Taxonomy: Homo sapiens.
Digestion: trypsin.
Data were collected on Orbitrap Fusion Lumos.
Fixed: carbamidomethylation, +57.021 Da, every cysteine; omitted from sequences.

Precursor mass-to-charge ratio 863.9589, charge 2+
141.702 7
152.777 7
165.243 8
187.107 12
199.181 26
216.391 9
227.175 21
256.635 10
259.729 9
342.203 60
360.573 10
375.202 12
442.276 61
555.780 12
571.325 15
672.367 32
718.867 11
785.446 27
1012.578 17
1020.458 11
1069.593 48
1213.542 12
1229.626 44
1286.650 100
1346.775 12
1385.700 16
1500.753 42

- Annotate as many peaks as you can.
  * 199.18 = a(2)
* 227.18 = b(2)
* 342.20 = b(3)
* 442.28 = y(4)
* 571.33 = y(5)
* 672.37 = y(6)
* 785.45 = y(7)
* 1012.58 = y(10)
* 1069.59 = y(11)
* 1229.63 = y(12)
* 1286.65 = y(13)
* 1385.70 = y(14)
* 1500.75 = y(15)

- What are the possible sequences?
  ILDVGCGGGLLTEPLGR - very strong

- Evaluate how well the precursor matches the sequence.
  The computed m/z is 863.9615; the error is therefore -3.0 ppm.

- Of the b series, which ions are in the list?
  b2 and b3.

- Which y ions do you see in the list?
  y4, y5, y6, y7, y10, y11, y12, y13, y14 and y15.